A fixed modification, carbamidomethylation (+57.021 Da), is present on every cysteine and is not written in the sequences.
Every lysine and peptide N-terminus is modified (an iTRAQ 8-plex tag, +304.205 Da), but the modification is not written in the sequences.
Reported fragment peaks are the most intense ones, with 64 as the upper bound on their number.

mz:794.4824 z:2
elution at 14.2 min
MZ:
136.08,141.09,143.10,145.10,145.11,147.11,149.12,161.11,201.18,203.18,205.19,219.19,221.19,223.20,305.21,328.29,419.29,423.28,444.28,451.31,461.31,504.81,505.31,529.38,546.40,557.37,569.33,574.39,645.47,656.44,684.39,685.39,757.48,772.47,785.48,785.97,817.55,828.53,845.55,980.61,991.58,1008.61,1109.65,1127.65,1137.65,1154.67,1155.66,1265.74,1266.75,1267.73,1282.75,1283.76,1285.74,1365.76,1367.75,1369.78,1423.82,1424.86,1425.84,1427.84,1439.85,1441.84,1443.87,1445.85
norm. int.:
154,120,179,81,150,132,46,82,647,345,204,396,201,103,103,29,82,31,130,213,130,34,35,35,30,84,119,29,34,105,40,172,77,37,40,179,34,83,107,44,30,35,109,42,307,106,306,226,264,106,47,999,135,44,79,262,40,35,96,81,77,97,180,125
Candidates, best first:
1. RLVTAYEK (0.95)
Monoisotopic mass: 1586.9606 Da | Precursor error: -6.5 ppm | Intensity explained: 25% | Bonds covered: 5 of 7 | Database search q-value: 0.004 | Measured neutral mass: 1586.950 Da
Fragment matches: 136.08 is Imm-Y | 305.21 is cleaved tag | 423.28 is b5^2+ | 451.31 is y1 | 461.31 is b1 | 504.81 is b6^2+ | 505.31 is b6^2+ 13C | 546.40 is a2 | 557.37 is b2-17 | 569.33 is b7^2+ | 574.39 is b2 | 645.47 is a3 | 656.44 is b3-17 | 757.48 is b4-17 | 785.48 is precursor-18^2+ | 785.97 is precursor-17^2+ | 817.55 is a5 | 828.53 is b5-17 | 845.55 is b5 | 980.61 is a6 | 991.58 is b6-17 | 1008.61 is b6 | 1109.65 is y7-18 | 1127.65 is y7 | 1137.65 is b7

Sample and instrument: The protein sample was treated with trypsin for digestion. The instrument in this experiment was Q Exactive.